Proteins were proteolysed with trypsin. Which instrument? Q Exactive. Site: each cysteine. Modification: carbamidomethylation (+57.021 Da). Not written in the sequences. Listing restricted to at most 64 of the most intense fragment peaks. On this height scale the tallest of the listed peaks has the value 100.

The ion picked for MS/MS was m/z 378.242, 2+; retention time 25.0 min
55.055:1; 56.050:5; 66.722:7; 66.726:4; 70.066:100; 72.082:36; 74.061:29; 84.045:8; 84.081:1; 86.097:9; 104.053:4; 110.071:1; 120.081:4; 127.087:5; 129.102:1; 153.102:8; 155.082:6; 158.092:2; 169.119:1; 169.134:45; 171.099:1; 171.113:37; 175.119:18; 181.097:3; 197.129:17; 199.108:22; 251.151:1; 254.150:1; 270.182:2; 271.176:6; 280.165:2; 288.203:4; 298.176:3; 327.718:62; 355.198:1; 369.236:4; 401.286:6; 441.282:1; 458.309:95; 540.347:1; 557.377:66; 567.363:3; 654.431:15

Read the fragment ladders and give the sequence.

The precursor ion (m/z 378.242, charge 2+) has a neutral mass of 754.469 Da.

y ladder, read from the C-terminal end, beginning with water plus a proton (19.018):
y1 175.119: +156.101 = R
y2 288.203: +113.084 = L/I
y3 401.286: +113.083 = L/I
y4 458.309: +57.023 = G
y5 557.377: +99.068 = V
y6 654.431: +97.054 = P
From the last y ion to the whole peptide (MH+): 101.05 = T

From the N-terminus, the b series, with one proton (1.007) as its origin:
b2 199.108: +198.101 = a gap that may be P + T (this step gives no order)
b3 298.176: +99.068 = V
b4 355.198: +57.022 = G
MH+ minus water minus the last b ion: 382.27 = a gap, left open

Peptide matched to the spectrum: TPVGILR, computed mass 754.470 Da. Caveat: nothing in these steps tells L from I.

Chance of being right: 99%
Fragment matches:
  70.066 P immonium
  72.082 V immonium
  74.061 a1
  86.097 L/I immonium
  158.092 y1-NH3
  169.134 int PV-CO
  171.113 a2
  175.119 y1
  181.097 b2-H2O
  197.129 int PV
  199.108 b2
  254.150 int PVG
  270.182 a3
  271.176 y2-NH3
  280.165 b3-H2O
  288.203 y2
  298.176 b3
  327.718 y6²⁺
  355.198 b4
  369.236 precursor-H2O²⁺
  401.286 y3
  441.282 y4-NH3
  458.309 y4
  540.347 y5-NH3
  557.377 y5
  654.431 y6